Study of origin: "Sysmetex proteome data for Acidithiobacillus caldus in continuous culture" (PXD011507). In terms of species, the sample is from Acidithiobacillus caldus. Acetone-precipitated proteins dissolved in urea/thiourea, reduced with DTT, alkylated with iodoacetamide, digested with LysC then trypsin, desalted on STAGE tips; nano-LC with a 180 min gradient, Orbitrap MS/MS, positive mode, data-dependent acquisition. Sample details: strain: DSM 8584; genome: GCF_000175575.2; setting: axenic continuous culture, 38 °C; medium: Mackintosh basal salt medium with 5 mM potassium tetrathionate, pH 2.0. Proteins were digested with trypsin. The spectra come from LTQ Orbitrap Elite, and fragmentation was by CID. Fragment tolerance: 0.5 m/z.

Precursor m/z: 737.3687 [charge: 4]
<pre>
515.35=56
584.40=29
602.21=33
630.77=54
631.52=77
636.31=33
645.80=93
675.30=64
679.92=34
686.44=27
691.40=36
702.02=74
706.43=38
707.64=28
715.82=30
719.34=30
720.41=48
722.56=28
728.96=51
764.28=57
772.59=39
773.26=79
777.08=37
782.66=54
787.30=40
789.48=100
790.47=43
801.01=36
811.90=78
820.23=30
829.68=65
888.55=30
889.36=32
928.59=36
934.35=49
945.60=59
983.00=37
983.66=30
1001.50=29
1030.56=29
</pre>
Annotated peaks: 675.30 -> y7 | 789.48 -> y8 +N | 888.55 -> y9 +V | 945.60 -> y10 +G | 715.82 -> y14^2+ | 773.26 -> y15^2+ +D | 829.68 -> y16^2+ +I | 515.35 -> b5 | 602.21 -> b6 +S | 702.02 -> b14^2+ | 1001.50 -> b19^2+ | 584.40 -> b6-H2O | 790.47 -> y8 isotope
Top hit: ADTNLSGPGYANQIDAWNLGVNGGLMGIK
Confidence: good
Other candidates: none close
Mods: none | Formula: C128H200N36O42S | Calculated mass: 2945.4342 Da | Precursor error: +3.9 ppm | Bond coverage: 9 of 28 | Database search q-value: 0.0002 | Source protein: Porin (BAE27_08655, A0A1E7YM41) | Taxon: Acidithiobacillus caldus | Observed mass: 2945.446 Da